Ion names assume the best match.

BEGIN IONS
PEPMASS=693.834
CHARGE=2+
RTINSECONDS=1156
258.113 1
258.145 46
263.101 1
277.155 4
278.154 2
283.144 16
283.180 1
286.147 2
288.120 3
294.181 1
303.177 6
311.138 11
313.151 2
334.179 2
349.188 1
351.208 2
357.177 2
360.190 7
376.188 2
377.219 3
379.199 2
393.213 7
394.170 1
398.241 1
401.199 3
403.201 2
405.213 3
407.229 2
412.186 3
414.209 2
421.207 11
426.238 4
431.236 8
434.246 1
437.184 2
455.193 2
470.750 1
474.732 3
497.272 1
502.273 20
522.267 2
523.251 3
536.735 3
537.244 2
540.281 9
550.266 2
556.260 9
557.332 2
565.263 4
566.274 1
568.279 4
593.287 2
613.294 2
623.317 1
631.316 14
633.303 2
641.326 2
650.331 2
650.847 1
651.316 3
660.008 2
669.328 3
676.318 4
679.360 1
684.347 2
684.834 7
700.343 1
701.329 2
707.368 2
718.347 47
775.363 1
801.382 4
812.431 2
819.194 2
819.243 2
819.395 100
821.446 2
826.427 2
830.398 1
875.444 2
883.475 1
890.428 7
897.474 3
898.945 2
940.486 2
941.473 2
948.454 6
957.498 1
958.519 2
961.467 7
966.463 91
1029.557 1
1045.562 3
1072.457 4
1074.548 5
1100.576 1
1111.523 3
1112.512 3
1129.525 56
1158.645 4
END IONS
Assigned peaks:
m/z 258.15: b3+
m/z 277.16: IY internal
m/z 283.14: YF-CO internal
m/z 286.15: y2-NH3+
m/z 288.12: SEA internal
m/z 303.18: y2+
m/z 311.14: YF internal
m/z 334.18: GIY internal
m/z 393.21: a4+
m/z 401.20: y7-H2O++
m/z 403.20: b4-H2O+
m/z 412.19: YFT internal
m/z 414.21: y3-NH3+
m/z 421.21: b4+
m/z 431.24: y3+
m/z 474.73: y8-H2O++
m/z 502.27: y4+
m/z 540.28: a5+
m/z 550.27: b5-H2O+
m/z 556.26: y9-H2O++
m/z 565.26: y9++
m/z 568.28: b5+
m/z 631.32: y5+
m/z 641.33: a6+
m/z 651.32: b6-H2O+
m/z 669.33: b6+
m/z 684.83: precursor-H2O++
m/z 700.34: y6-H2O+
m/z 718.35: y6+
m/z 801.38: y7-H2O+
m/z 819.40: y7+
m/z 948.45: y8-H2O+
m/z 966.46: y8+
m/z 1111.52: y9-H2O+
m/z 1129.53: y9+
What it could be:
1. SGIYFTSEAQQR (99%)
Modified residues: none | Elemental formula: C60H91N17O21 | Intensity explained: 78% | Cleavages seen: 8 of 11 | Protein's organism: Myxococcus xanthus | Order taken from the database: S1-I3, Q11-R12

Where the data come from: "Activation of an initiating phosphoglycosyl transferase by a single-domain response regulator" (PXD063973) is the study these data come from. Biological source: Myxococcus xanthus DK 1622. Sample conditions: strain: DK1622 background; material: cells. Peptides were generated by digestion with trypsin. The peptide ions were fragmented by HCD; the mass spectrometer was Orbitrap Exploris 480.